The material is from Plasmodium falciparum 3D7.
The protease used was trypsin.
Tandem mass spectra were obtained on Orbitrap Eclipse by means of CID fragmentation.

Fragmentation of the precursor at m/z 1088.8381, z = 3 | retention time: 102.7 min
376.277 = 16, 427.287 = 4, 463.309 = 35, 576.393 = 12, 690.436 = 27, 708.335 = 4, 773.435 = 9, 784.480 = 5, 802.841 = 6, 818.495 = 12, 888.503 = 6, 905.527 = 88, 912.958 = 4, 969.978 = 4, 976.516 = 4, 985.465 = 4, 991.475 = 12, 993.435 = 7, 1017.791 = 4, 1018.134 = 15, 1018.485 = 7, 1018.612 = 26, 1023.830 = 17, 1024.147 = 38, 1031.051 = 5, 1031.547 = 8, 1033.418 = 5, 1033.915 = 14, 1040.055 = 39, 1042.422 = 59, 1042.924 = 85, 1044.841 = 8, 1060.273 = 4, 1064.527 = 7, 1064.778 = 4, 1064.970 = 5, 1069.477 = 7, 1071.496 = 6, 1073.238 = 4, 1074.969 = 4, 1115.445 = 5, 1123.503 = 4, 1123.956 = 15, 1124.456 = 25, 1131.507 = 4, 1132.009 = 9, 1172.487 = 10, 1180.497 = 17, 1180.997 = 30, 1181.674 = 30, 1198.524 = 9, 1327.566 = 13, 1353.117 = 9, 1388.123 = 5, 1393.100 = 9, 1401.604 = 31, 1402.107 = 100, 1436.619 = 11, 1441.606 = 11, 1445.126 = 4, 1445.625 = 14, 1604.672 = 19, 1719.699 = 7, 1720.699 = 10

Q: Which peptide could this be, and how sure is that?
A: [+229.1629]-SQNTLT[+79.9663]DEENYDSNYYISQNISK[+229.1629]
Reliability: probable, 90%
Not ruled out: [+229.1629]-SQNT[+79.9663]LTDEENYDSNYYISQNISK[+229.1629], outside chance, 5%; [+229.1629]-S[+79.9663]QNTLTDEENYDSNYYISQNISK[+229.1629], outside chance, 5%

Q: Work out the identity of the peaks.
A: 1402.107 [y21-17^2], 905.527 [y6], 463.309 [y2], 1181.674 [y8], 690.436 [y4], 1018.612 [y7], 1604.672 [b11], 376.277 [y1], 1327.566 [b9], 818.495 [y5], 576.393 [y3], 1441.606 [b10], 1720.699 [b12 isotope], 773.435 [b5], 1198.524 [b8], 1719.699 [b12], 1069.477 [b7], 888.503 [y6-17]